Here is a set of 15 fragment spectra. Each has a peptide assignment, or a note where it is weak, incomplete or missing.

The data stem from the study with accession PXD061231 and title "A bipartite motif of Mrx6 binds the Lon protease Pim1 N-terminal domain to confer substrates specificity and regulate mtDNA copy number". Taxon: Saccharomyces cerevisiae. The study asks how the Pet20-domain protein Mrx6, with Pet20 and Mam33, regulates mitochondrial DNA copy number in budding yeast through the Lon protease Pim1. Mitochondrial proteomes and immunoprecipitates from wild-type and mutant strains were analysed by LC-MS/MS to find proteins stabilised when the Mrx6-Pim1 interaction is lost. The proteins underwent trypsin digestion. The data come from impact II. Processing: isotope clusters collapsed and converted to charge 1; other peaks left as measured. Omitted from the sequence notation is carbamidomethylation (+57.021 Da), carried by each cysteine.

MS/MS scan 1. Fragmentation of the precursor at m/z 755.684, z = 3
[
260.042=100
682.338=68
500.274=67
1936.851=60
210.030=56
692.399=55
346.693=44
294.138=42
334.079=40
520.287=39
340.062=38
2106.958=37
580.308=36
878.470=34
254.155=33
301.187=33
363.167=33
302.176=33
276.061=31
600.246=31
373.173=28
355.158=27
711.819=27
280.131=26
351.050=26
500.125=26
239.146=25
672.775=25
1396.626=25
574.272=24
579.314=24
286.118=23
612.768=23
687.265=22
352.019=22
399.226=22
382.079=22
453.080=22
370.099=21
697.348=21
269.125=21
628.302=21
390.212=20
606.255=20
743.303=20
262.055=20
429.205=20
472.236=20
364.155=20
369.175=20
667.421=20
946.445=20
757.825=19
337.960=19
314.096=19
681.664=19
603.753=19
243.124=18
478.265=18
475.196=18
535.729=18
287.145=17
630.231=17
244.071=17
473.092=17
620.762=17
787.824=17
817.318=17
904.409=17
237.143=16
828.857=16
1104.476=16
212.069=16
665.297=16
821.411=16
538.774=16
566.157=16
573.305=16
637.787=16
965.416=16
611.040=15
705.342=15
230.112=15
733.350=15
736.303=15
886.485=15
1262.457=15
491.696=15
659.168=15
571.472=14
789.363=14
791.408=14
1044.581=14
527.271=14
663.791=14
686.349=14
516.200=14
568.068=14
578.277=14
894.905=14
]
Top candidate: SAGLENSHVDM(+15.99)TEDAITALM(+15.99)K
Chance of being right: 0.90
Intensity explained: 10%
Cleavages seen: 7 of 20
Protein match: Lon protease homolog, mitochondrial (PIM1, P36775)
Measured neutral mass: 2264.030 Da
Peak assignments: 478.265 = y4, 579.314 = y5, 620.762 = b12-H2O²⁺, 628.302 = y11²⁺, 692.399 = y6, 904.409 = y16²⁺, 1936.851 = y17, 2106.958 = y19

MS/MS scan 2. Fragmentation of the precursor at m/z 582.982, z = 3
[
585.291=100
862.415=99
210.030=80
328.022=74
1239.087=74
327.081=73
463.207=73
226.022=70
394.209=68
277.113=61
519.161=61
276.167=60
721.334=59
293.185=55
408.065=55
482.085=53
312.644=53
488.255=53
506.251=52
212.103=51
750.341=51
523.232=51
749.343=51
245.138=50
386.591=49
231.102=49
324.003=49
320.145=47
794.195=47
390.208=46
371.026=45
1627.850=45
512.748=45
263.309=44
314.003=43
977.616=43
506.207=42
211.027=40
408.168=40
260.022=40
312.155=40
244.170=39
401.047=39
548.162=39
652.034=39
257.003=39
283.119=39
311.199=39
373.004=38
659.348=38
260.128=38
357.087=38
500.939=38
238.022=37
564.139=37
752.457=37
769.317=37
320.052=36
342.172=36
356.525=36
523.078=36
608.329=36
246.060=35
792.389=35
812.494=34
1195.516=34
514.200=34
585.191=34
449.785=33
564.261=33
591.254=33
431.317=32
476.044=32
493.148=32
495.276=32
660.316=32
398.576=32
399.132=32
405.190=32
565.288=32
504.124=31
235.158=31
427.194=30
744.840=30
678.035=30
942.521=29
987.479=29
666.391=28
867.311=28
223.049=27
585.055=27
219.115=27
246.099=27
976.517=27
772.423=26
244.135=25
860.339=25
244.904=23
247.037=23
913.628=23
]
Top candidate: FNGLLNILLGTGEEEK
Chance of being right: 0.90
Intensity explained: 7%
Cleavages seen: 5 of 15
Protein match: Protein SOV1, mitochondrial (SOV1, Q04748)
Measured neutral mass: 1745.924 Da
Peak assignments: 488.255 = y9²⁺, 591.254 = y5, 659.348 = b6, 749.343 = y7, 772.423 = b7, 862.415 = y8

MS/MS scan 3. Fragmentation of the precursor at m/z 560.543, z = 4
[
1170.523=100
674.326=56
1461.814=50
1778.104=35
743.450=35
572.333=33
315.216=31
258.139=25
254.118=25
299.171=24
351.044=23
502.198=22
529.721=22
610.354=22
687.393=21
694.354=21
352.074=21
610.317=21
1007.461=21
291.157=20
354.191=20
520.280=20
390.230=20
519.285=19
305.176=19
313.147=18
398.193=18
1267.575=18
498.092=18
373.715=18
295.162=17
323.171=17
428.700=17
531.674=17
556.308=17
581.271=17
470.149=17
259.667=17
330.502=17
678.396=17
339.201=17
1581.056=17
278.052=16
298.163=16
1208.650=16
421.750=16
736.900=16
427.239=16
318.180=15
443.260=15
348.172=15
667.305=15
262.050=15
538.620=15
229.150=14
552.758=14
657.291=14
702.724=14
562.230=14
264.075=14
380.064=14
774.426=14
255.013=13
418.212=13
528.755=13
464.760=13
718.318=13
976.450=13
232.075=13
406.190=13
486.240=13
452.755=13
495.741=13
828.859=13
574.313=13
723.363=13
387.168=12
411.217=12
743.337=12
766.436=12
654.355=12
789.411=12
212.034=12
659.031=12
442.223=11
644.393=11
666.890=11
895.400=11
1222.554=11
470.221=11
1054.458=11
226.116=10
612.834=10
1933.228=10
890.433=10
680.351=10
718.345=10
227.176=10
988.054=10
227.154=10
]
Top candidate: MKDRESIM(+15.99)YPLQVIESVGK
Chance of being right: 0.45
Competing matches: M(+15.99)KDRESIMYPLQVIESVGK (0.45)
Protein match: Small ribosomal subunit protein uS9m (MRPS9, P38120)
Measured neutral mass: 2238.143 Da
Peak assignments for the leading candidate: 390.230 = y4, 1007.461 = b8, 1170.523 = b9, 1267.575 = b10

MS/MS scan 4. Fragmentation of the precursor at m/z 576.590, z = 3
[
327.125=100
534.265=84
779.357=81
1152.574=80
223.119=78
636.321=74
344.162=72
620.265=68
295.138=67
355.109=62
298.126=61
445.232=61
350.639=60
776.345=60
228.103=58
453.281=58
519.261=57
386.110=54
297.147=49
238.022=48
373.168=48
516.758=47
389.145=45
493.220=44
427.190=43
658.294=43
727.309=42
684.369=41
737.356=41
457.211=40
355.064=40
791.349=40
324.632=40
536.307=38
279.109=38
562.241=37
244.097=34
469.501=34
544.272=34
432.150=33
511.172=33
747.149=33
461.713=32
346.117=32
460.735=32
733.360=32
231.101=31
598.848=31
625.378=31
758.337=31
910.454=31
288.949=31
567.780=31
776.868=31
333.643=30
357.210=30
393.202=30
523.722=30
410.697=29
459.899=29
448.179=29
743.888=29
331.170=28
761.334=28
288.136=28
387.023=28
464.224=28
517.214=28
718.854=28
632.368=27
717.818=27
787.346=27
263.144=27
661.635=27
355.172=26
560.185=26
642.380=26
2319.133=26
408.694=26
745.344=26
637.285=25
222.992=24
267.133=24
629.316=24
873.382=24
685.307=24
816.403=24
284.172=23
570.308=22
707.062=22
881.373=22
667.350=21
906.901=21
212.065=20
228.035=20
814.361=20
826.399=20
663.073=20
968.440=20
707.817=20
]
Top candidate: QTCQFPNDTTAETSK
Chance of being right: 0.60
Measured neutral mass: 1726.748 Da
Peak assignments: 636.321 = y6, 737.356 = y7, 791.349 = y14-H2O²⁺

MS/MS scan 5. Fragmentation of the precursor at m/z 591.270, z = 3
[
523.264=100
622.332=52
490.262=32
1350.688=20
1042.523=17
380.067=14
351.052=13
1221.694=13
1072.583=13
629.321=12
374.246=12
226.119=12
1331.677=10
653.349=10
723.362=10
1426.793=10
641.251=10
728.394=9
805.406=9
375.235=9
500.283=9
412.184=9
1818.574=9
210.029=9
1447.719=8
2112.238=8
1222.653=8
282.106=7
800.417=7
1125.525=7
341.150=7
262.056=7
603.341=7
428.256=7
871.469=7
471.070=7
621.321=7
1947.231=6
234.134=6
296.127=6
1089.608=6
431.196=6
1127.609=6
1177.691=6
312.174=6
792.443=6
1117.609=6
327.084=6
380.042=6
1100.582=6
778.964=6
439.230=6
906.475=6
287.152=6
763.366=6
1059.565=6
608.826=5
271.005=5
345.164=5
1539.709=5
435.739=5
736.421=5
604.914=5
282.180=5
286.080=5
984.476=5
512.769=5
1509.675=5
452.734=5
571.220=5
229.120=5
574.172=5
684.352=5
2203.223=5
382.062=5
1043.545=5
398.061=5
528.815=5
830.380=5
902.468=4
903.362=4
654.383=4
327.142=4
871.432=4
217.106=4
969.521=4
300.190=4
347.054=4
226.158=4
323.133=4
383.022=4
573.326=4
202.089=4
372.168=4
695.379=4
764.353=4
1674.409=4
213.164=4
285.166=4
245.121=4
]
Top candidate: NDPDQAFNFGEYGGLK
Chance of being right: 0.90
Intensity explained: 6%
Cleavages seen: 4 of 15
Protein match: ATP-dependent RNA helicase MRH4, mitochondrial (MRH4, P53166)
Measured neutral mass: 1770.788 Da
Peak assignments: 300.190 = y3-NH3, 374.246 = y4, 641.251 = b6, 723.362 = y7, 763.366 = y14-NH3²⁺, 984.476 = y9

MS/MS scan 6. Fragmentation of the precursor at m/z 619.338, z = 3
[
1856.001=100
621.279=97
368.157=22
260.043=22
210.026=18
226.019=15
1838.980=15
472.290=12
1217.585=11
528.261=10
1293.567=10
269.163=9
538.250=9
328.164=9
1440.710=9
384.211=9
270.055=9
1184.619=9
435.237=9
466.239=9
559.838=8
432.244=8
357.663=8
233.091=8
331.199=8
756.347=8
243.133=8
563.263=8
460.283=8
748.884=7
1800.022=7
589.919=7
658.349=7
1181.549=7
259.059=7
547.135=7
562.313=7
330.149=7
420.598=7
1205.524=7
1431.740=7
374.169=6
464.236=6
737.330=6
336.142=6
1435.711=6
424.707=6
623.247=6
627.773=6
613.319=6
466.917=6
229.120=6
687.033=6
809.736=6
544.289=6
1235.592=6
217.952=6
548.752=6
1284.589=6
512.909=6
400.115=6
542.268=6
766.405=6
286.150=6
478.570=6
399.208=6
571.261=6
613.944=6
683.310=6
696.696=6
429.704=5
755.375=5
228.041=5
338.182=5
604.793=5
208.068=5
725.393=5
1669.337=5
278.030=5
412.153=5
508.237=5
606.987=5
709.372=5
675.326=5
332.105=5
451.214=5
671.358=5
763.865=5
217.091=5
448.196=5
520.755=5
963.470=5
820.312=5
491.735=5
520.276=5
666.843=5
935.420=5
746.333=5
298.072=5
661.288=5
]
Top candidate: (-17.03)-QQQLQEKKPSVLQYR
Chance of being right: 0.90
Intensity explained: 16%
Cleavages seen: 4 of 14
Protein match: Protein PET54 (PET54, P10834)
Measured neutral mass: 1854.992 Da
Peak assignments: 338.182 = y2, 368.157 = b3, 466.239 = y3, 559.838 = y9²⁺, 1856.001 = prec

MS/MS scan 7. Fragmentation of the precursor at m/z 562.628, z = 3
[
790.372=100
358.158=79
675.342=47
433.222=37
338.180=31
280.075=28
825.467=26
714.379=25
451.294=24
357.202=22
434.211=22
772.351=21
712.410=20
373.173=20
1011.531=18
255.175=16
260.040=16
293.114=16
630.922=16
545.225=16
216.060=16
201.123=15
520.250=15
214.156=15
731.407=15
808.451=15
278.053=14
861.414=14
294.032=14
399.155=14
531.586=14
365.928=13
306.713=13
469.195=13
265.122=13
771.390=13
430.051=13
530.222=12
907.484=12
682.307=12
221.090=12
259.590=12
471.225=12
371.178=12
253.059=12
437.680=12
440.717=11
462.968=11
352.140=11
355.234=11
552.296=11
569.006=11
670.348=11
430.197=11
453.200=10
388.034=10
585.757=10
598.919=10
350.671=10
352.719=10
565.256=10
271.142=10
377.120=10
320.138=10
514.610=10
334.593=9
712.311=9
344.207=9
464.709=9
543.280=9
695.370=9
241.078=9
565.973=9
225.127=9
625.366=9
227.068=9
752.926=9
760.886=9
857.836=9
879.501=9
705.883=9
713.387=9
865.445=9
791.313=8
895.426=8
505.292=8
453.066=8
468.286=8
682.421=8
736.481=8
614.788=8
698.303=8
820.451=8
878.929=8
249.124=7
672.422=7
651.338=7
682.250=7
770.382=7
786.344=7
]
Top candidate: QILLEDLADIEGNSR
Chance of being right: 0.90
Intensity explained: 27%
Cleavages seen: 5 of 14
Protein match: MIOREX complex component 1 (MRX1, P40050)
Measured neutral mass: 1684.862 Da
Peak assignments: 214.156 = a2, 225.127 = b2-NH3, 338.180 = y6²⁺, 355.234 = b3, 433.222 = y4, 451.294 = b4-NH3, 545.225 = y5-NH3, 675.342 = y6, 695.370 = b6-NH3, 772.351 = y7-H2O, 790.372 = y7, 808.451 = b7-NH3, 825.467 = b7, 861.414 = y8, 1011.531 = b9

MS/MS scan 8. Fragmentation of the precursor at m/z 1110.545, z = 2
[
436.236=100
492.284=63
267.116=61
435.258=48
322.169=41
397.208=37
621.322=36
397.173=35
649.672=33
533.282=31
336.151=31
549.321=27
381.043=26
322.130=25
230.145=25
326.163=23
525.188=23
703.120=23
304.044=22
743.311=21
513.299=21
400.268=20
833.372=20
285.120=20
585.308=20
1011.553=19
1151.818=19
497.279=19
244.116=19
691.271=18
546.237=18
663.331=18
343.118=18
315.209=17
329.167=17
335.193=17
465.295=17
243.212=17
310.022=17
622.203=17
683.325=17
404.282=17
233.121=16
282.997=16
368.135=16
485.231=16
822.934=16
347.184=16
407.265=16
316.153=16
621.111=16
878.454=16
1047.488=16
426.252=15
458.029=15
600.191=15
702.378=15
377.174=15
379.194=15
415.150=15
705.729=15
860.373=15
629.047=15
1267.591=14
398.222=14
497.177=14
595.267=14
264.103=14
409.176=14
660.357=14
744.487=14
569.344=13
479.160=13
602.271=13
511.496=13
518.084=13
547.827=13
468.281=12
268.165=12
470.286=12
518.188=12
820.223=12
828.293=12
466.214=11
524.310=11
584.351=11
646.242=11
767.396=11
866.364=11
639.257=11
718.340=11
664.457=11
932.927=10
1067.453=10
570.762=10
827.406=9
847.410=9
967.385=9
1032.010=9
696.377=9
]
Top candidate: (-17.03)-QLPLGEVAQQQYDSMITSTK
Chance of being right: 0.90
Intensity explained: 19%
Cleavages seen: 7 of 19
Protein match: Exoribonuclease II, mitochondrial (DSS1, P39112)
Measured neutral mass: 2219.075 Da
Peak assignments: 335.193 = y3, 407.265 = a4, 435.258 = b4, 436.236 = y4, 492.284 = b5, 549.321 = y5, 621.322 = b6, 663.331 = y6-NH3, 702.378 = b7-H2O, 767.396 = y7

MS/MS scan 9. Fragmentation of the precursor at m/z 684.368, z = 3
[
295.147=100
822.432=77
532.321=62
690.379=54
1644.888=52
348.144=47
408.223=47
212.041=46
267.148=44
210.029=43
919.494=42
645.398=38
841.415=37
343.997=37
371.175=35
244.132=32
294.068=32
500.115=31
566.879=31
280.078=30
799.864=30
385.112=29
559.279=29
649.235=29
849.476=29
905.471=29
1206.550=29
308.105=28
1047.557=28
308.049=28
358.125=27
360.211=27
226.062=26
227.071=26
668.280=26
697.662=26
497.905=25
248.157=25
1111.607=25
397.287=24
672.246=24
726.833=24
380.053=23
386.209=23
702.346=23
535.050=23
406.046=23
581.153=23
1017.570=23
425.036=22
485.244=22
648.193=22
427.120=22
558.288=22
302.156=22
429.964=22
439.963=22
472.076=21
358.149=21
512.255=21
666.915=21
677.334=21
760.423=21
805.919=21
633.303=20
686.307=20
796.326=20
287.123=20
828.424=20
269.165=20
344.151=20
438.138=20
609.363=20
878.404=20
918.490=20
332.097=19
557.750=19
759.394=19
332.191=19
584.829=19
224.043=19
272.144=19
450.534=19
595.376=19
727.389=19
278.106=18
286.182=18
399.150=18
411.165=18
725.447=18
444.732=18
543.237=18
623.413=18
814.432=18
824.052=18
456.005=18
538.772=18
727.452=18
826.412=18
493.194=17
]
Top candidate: FFLPLGSGSVQDLPTMLTK
Chance of being right: 0.90
Intensity explained: 14%
Cleavages seen: 5 of 18
Protein match: Phosphatidylinositol 4,5-bisphosphate-binding protein SLM2 (SLM2, P53955)
Measured neutral mass: 2050.082 Da
Peak assignments: 248.157 = y2, 267.148 = a2, 295.147 = b2, 408.223 = b3, 690.379 = y6, 822.432 = y16²⁺, 918.490 = y8

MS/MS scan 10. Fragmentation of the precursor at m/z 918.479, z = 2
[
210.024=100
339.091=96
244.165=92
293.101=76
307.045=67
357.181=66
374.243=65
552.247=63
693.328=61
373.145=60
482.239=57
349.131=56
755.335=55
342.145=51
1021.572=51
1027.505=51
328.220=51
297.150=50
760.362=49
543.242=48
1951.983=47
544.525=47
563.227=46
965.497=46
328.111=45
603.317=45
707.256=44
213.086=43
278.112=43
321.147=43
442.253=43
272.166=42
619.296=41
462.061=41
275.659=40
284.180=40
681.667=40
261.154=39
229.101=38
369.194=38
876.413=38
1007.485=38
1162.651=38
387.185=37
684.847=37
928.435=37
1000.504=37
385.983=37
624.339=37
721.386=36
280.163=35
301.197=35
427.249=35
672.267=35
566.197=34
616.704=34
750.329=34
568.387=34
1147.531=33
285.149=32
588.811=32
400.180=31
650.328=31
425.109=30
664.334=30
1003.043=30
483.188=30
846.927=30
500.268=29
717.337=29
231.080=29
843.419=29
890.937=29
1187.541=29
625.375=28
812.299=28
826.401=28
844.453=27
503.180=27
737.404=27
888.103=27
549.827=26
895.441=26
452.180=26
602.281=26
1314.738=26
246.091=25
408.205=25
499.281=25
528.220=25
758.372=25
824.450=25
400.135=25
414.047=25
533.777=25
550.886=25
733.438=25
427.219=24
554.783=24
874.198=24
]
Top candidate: GSNNITLDGINISYLNK
Chance of being right: 0.90
Intensity explained: 6%
Cleavages seen: 5 of 16
Protein match: Putative COX1/OXI3 intron 2 protein (AI2, P03876)
Measured neutral mass: 1834.943 Da
Peak assignments: 261.154 = y2, 373.145 = b4, 374.243 = y3, 624.339 = y5, 1021.572 = y9

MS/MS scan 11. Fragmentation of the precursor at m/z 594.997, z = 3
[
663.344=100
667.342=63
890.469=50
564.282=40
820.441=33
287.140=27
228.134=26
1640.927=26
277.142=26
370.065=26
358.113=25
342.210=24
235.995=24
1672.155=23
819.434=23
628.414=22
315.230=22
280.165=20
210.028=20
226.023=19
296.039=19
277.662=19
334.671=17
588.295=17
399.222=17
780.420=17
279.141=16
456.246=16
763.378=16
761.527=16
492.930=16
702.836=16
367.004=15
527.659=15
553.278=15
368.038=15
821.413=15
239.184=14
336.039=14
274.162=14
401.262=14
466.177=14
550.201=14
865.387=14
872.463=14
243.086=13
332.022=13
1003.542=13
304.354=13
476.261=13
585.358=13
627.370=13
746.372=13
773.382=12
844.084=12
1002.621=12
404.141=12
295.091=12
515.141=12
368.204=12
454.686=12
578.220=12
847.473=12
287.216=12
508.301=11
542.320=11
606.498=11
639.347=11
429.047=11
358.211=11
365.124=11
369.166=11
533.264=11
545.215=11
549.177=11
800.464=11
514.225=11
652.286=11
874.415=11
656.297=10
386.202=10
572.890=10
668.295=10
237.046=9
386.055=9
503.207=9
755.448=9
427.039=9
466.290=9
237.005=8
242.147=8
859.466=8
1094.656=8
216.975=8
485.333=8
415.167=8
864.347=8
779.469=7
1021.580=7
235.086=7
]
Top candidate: LNLDPNLLAGVVSQAMK
Chance of being right: 0.99
Intensity explained: 24%
Cleavages seen: 9 of 16
Protein match: Ribonuclease P protein component, mitochondrial (RPM2, Q02773)
Measured neutral mass: 1781.969 Da
Peak assignments: 228.134 = b2, 386.202 = internal VSQA, 456.246 = b4, 564.282 = y5, 639.347 = a6, 663.344 = y6, 667.342 = b6, 780.420 = b7, 819.434 = y8, 872.463 = y9-H2O, 890.469 = y9, 1003.542 = y10, 1021.580 = b10

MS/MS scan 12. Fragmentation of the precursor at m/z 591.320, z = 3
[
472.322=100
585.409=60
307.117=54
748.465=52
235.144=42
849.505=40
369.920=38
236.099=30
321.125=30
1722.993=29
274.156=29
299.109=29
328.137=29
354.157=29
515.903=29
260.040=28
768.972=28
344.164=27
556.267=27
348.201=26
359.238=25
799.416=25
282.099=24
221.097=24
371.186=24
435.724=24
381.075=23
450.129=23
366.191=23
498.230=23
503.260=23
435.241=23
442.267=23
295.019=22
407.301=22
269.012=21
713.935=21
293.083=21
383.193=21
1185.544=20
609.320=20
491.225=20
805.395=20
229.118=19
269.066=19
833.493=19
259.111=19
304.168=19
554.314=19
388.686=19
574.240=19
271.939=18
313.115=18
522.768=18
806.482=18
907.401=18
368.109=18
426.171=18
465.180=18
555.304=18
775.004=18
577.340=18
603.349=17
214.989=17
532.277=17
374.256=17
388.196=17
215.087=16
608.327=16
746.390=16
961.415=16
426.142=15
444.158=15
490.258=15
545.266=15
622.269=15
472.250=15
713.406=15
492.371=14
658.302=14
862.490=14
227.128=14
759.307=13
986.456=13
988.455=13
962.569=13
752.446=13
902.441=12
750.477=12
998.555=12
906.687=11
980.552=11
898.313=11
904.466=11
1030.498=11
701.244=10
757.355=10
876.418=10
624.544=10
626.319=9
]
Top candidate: VYSLGNSAMTYLLALR
Chance of being right: 0.90
Intensity explained: 16%
Cleavages seen: 6 of 15
Protein match: Cytochrome B translational activator CBS2 (CBS2, P14905)
Measured neutral mass: 1770.938 Da
Peak assignments: 235.144 = a2, 359.238 = y3, 472.322 = y4, 585.409 = y5, 746.390 = y14-H2O²⁺, 748.465 = y6, 849.505 = y7, 980.552 = y8

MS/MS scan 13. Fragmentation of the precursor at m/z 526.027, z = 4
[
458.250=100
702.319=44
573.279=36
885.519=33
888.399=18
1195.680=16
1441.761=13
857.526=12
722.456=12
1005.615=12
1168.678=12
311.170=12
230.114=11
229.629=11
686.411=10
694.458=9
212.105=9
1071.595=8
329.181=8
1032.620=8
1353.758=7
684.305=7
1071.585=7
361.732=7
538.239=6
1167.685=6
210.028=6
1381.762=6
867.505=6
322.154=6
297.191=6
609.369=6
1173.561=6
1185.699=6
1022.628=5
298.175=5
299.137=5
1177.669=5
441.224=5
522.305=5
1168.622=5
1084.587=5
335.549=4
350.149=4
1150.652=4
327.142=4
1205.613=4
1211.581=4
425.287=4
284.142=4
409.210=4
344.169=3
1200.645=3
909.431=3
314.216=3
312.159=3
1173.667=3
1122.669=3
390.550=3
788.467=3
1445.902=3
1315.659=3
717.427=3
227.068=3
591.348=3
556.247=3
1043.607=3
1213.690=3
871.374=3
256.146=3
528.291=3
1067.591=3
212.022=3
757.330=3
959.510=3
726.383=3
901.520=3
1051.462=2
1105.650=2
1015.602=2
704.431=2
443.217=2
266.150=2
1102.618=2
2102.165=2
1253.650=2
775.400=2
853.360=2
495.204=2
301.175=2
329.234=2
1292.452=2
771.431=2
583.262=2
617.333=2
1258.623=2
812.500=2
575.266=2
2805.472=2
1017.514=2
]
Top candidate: QTVPAKKPSIYWEDPWR
Chance of being right: 0.90
Intensity explained: 51%
Cleavages seen: 7 of 16
Protein match: Large ribosomal subunit protein mL67 (MHR1, Q06630)
Measured neutral mass: 2100.079 Da
Peak assignments: 212.105 = b2-H2O, 229.629 = y3²⁺, 230.114 = b2, 297.191 = internal PAK, 298.175 = internal TVP, 311.170 = b3-H2O, 312.159 = b3-NH3, 322.154 = internal YW-CO, 329.181 = b3, 344.169 = y2-NH3, 350.149 = internal YW, 409.210 = b4-NH3, 425.287 = internal PAKK, 441.224 = y3-NH3, 458.250 = y3, 556.247 = y4-NH3, 573.279 = y4, 609.369 = internal PAKKPS, 684.305 = y5-H2O, 702.319 = y5, 871.374 = y6-NH3, 888.399 = y6, 1032.620 = b10-H2O, 1051.462 = y7, 1185.699 = a11, 1195.680 = b11-H2O, 1213.690 = b11, 1381.762 = b12-H2O

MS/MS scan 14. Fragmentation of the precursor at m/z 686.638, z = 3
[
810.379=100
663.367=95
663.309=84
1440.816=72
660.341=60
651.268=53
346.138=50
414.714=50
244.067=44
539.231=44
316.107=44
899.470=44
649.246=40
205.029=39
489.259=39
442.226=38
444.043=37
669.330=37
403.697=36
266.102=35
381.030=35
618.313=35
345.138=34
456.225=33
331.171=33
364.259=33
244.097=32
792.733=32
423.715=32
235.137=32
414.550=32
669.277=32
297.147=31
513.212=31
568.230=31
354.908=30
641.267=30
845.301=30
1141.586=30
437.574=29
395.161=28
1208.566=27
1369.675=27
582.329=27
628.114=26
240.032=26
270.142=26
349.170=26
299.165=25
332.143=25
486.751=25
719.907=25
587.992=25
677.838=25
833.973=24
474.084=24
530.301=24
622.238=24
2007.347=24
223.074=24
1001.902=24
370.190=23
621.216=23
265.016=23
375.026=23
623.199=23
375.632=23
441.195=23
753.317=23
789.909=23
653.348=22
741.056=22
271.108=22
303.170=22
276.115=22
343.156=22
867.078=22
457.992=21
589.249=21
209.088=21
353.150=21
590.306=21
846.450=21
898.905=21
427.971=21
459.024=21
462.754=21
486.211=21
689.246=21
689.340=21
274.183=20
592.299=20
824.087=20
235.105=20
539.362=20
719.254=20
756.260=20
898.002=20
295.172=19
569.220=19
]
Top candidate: DTFENNWNNLFQWDSK
Chance of being right: 0.90
Intensity explained: 11%
Cleavages seen: 4 of 15
Protein match: Small ribosomal subunit protein mS41 (FYV4, P38783)
Measured neutral mass: 2056.892 Da
Peak assignments: 332.143 = y3-NH3, 346.138 = b3-H2O, 349.170 = y3, 663.309 = y5, 669.330 = y10²⁺, 810.379 = y6

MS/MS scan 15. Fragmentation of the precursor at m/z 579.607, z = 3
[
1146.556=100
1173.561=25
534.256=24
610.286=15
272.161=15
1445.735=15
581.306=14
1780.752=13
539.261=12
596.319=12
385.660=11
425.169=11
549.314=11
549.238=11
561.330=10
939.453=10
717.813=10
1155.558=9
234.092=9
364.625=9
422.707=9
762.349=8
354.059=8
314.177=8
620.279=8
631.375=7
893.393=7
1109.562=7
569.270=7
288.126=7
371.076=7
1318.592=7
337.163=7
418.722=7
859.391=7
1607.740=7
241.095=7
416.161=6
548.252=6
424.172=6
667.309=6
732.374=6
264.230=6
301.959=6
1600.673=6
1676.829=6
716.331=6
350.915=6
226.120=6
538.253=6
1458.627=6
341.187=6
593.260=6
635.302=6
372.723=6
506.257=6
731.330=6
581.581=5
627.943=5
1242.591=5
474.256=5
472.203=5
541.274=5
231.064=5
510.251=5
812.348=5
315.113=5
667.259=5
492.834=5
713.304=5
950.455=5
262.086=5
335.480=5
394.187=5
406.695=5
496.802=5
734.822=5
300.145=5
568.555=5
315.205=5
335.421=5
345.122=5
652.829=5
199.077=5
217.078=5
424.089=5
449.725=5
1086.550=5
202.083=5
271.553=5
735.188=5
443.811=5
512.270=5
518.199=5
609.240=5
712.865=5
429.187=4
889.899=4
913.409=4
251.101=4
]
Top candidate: NSSNISGALSENSTNNK
Chance of being right: 0.90
Intensity explained: 5%
Cleavages seen: 4 of 16
Protein match: Membrane-anchored lipid-binding protein LAM4 (LAM4, P38800)
Measured neutral mass: 1735.799 Da
Peak assignments: 202.083 = b2, 539.261 = y10²⁺, 716.331 = y14-NH3²⁺, 731.330 = b8, 893.393 = y8, 1458.627 = b15-H2O